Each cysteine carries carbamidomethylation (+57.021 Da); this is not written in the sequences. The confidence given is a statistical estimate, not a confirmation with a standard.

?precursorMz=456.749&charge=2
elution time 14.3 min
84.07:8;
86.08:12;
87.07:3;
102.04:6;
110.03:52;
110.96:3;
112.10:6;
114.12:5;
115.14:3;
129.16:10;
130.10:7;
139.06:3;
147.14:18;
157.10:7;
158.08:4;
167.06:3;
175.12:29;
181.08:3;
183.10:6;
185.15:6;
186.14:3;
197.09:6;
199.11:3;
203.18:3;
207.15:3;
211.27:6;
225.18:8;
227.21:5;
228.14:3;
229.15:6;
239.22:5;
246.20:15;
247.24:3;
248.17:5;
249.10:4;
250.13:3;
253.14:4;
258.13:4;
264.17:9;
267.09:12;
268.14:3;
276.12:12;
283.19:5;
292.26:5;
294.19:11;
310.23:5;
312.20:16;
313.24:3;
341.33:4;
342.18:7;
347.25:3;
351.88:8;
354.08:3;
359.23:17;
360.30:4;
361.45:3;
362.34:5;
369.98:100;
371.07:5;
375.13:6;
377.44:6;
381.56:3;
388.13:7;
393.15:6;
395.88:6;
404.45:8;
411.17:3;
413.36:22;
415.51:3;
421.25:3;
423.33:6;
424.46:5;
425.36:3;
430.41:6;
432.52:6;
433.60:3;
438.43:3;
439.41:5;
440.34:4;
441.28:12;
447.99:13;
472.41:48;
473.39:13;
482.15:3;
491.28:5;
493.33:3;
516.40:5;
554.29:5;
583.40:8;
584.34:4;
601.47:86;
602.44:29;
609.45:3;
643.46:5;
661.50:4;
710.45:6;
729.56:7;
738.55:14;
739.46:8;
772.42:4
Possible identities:
1. SSHELLAR - almost certain
Modifications: none | Monoisotopic mass: 911.4825 Da | Share of listed intensity explained: 59% | From protein: Vacuolar ATP synthase subunit d, putative (TGME49_259010, A0A125YPI1) | Location: 118-125 | Species: Toxoplasma gondii | Precursor neutral mass: 911.483 Da | Residues the ladder does not order: A7-R8
Ion assignments: {"246.20": "y2", "359.23": "y3", "472.41": "y4", "601.47": "y5", "738.55": "y6", "413.36": "y7++", "312.20": "b3", "441.28": "b4", "554.29": "b5", "229.15": "y2-NH3", "341.33": "y3-H2O", "583.40": "y5-H2O", "404.45": "y7-H2O++", "294.19": "b3-H2O", "147.14": "a2", "175.12": "b2 or y1", "369.98": "y6++ or b7++", "447.99": "p-H2O++", "86.08": "immonium L/I", "110.03": "immonium H", "360.30": "y3 13C", "473.39": "y4 13C", "602.44": "y5 13C", "739.46": "y6 13C"}

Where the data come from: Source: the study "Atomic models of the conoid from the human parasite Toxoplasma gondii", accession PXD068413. The biological source of the sample is Toxoplasma gondii. Proteolysis was carried out with trypsin. Spectrometer: Orbitrap Eclipse. MS2 resolution: low (0.5 m/z tolerance).